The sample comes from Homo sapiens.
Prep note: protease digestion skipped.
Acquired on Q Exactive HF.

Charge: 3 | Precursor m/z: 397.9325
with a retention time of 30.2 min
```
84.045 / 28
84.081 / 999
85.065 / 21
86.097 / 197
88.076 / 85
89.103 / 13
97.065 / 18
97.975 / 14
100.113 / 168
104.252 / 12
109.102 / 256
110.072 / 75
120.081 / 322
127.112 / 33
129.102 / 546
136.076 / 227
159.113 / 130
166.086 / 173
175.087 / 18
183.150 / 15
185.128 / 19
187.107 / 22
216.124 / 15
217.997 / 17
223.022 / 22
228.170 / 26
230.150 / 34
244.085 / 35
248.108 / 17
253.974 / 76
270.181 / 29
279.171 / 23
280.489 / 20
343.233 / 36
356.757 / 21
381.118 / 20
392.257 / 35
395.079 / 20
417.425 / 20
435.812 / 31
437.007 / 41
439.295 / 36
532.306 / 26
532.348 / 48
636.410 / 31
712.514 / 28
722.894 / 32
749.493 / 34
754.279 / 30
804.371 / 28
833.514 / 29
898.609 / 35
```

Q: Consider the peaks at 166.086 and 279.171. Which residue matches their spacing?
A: Peak-to-peak difference 113.085; matches leucine or isoleucine (L/I), residue mass 113.084.

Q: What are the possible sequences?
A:
1. KSVKIKTKLF, 99%

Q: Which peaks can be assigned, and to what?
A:
Imm-K-NH3 84.081
Imm-F 120.081
Imm-L/I 86.097
y1 166.086
y9^2+ 532.348
y7^2+ 439.295
internal-IKT 343.233
p-NH3^3+ 392.257
y6 749.493
y5 636.410
b5-NH3^2+ 270.181
y2 279.171

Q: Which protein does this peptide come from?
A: THO complex subunit 2 (THOC2, Q8NI27), residues 147 to 156.

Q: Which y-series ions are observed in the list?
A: y1, y2, y5, y6, y7 and y9.